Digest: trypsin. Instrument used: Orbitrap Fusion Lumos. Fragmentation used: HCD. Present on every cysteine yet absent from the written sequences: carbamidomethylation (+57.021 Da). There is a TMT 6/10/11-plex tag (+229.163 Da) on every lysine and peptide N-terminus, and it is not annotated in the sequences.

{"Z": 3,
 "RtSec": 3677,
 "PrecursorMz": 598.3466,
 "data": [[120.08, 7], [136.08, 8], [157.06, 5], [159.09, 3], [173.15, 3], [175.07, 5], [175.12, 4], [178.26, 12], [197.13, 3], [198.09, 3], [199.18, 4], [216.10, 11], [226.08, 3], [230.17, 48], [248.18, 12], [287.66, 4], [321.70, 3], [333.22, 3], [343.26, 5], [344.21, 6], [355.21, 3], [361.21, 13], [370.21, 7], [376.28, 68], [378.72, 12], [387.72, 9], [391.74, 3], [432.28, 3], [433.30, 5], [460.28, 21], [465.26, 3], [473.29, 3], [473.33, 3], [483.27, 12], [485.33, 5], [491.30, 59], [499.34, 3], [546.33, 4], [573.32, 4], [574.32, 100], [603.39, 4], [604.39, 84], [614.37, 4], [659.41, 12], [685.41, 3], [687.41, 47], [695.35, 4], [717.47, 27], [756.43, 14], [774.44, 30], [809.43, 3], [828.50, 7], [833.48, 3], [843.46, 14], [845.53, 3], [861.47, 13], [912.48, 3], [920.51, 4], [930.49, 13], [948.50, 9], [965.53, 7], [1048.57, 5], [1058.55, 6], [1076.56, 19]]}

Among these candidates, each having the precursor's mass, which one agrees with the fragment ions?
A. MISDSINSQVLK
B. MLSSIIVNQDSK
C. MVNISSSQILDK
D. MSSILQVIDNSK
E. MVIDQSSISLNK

C

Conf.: high
What each peak is: 376.28: y1 +K; 491.30: y2 +D; 604.39: y3 +L; 717.47: y4 +I; 845.53: y5 +Q; 361.21: b1 +M; 460.28: b2 +V; 574.32: b3 +N; 687.41: b4 +I; 774.44: b5 +S; 861.47: b6 +S; 948.50: b7 +S; 1076.56: b8 +Q; 473.29: y2-H2O; 828.50: y5-NH3; 756.43: b5-H2O; 843.46: b6-H2O; 930.49: b7-H2O; 1058.55: b8-H2O; 333.22: a1; 432.28: a2; 546.33: a3; 659.41: a4; 833.48: a6; 920.51: a7; 1048.57: a8; 157.06: internal SS-H2O; 175.07: internal SS; 198.09: internal SQ-H2O; 216.10: internal SQ; 230.17: whole tag